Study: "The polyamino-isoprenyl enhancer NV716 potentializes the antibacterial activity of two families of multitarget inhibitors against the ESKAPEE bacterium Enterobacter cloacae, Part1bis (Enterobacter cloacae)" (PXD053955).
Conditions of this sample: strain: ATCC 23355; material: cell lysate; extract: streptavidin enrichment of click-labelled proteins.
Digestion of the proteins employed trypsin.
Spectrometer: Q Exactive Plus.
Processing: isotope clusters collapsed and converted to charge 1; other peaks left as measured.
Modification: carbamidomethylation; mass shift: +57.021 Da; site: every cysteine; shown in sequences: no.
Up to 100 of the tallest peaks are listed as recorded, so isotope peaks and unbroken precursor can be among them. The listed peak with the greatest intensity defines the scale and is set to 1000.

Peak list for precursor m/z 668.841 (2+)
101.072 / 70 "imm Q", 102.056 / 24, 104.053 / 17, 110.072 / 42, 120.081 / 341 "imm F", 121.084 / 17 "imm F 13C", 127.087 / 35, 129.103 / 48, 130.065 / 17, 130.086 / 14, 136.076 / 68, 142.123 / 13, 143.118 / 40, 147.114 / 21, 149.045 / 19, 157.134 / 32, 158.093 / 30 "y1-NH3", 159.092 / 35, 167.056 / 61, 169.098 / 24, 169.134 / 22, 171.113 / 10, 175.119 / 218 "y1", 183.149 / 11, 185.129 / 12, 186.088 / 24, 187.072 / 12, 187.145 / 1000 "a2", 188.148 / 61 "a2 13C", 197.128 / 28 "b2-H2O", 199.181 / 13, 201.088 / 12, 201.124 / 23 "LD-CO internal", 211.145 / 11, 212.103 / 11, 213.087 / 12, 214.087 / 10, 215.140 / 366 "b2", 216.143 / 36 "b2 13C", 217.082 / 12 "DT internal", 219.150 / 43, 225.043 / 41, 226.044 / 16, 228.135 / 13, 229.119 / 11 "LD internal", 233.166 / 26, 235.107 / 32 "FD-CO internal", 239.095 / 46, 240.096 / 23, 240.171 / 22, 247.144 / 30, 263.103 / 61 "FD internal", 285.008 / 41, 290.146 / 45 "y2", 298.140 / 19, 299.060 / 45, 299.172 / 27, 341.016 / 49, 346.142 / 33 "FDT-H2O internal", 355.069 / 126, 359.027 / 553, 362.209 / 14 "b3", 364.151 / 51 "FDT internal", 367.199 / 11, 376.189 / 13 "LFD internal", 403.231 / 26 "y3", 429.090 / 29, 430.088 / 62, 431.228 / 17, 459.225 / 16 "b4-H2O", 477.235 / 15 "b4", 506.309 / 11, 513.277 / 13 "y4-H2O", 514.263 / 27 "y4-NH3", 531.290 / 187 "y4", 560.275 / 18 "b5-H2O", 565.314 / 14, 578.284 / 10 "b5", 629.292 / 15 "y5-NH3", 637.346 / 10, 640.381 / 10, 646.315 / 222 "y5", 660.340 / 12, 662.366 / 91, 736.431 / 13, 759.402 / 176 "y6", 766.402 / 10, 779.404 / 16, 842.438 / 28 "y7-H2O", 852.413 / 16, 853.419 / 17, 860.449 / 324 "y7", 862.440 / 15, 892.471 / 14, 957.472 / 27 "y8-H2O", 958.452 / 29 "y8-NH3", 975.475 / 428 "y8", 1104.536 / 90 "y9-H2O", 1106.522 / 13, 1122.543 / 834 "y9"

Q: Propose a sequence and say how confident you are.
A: TLFDTLDQLDR
P(correct): 99%

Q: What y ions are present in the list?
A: y1, y2, y3, y4, y5, y6, y7, y8 and y9.

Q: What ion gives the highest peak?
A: Ion a2 is the peak at m/z 187.145: the first 2 residues (TL), charge 1+, minus CO.

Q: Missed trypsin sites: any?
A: No missed sites.

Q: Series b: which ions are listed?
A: b2, b3, b4 and b5.